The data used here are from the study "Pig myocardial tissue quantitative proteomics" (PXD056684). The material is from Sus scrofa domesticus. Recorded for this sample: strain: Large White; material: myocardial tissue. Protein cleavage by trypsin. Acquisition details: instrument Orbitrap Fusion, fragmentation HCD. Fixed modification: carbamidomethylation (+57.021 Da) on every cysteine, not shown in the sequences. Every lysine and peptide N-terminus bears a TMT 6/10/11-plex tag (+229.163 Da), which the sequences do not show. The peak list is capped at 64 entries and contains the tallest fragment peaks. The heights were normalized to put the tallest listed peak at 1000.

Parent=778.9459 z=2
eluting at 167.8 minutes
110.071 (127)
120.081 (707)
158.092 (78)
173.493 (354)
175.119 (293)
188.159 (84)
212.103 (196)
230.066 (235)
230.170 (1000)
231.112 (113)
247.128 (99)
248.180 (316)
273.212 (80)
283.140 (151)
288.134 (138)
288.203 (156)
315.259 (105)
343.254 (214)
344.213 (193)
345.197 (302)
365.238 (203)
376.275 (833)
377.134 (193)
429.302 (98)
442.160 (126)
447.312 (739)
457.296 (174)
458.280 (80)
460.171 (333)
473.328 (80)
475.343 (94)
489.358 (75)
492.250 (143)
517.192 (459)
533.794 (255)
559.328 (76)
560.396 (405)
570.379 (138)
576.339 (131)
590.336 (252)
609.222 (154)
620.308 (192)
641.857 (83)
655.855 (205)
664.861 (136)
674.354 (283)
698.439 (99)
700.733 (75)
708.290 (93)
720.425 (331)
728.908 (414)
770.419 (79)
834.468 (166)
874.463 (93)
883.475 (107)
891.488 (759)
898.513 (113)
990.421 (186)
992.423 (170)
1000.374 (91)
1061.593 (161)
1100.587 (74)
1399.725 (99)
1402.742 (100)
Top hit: NLLQAEIEELR (prob. 45%); or NLLQAELEELR (prob. 45%)
Neutral mass: 1555.877 Da
Peaks accounted for (best match):
158.092 y(1)-NH3+
175.119 y(1)+
230.170 tag ion
288.203 y(2)+
344.213 b(1)+
429.302 a(2)+
457.296 b(2)+
570.379 b(3)+
698.439 b(4)+
898.513 b(6)+
1100.587 y(9)+